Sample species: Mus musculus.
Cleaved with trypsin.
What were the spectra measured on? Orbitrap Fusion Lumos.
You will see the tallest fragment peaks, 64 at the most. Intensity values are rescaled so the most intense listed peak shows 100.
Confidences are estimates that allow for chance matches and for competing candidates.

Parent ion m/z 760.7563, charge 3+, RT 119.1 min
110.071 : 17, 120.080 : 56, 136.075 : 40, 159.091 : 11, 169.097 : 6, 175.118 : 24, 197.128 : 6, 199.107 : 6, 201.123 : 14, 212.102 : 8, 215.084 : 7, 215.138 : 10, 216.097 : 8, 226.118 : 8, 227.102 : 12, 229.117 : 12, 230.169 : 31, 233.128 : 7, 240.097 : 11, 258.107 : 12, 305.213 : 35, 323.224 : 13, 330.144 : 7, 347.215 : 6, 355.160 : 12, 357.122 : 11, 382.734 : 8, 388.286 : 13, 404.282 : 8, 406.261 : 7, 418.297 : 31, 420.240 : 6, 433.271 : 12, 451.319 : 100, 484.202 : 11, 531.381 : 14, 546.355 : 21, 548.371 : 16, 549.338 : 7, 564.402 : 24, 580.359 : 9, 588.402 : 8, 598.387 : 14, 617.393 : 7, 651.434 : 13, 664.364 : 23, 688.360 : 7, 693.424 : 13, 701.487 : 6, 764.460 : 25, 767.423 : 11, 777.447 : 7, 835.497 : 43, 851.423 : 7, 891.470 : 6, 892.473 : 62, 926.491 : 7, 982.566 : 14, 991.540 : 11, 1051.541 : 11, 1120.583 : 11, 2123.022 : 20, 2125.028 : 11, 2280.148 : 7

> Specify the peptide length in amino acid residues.
15 residues.

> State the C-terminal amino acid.
K, that is, lysine.

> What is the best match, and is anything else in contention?
[TMTpro]-QLFAAFGTLTDC[Carbamidomethyl]SLK[TMTpro]
ID confidence: almost certain, 99%

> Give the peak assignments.
451.32 = y1+ | 564.40 = y2+ | 651.43 = y3+ | 926.49 = y5+ | 433.27 = b1+ | 546.36 = b2+ | 693.42 = b3+ | 764.46 = b4+ | 835.50 = b5+ | 982.57 = b6+ | 120.08 = imm(F) | 305.21 = whole tag

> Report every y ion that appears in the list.
y1, y2, y3 and y5.

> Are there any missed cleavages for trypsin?
Zero.